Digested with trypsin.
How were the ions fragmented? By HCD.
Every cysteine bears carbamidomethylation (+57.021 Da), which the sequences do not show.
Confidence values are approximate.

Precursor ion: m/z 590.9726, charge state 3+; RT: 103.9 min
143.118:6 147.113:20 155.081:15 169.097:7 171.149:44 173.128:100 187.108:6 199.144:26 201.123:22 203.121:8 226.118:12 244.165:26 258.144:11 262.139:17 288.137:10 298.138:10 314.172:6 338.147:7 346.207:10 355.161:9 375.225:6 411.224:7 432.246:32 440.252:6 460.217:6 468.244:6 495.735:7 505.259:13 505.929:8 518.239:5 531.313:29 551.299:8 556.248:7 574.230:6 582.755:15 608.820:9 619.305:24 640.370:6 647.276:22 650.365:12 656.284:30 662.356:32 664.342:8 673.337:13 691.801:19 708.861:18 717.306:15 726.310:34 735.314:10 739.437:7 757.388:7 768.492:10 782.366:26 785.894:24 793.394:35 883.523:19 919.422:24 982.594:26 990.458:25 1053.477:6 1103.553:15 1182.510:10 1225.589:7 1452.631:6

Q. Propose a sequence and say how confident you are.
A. SLGPAELLAHYGTDAQK, probability 99%

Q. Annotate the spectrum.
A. y1 147.113; a2 173.128; b2 201.123; internal GPA 226.118; b3 258.144; internal PAE 298.138; internal AEL 314.172; y3 346.207; internal GPAE 355.161; internal PAEL 411.224; y8²⁺ 460.217; y9²⁺ 495.735; y14³⁺ 505.259; y11²⁺ 608.820; y6 619.305; y12-H2O²⁺ 664.342; y12²⁺ 673.337; y13²⁺ 708.861; y14²⁺ 757.388; y7 782.366; y15²⁺ 785.894; y8 919.422; y9 990.458; y10 1103.553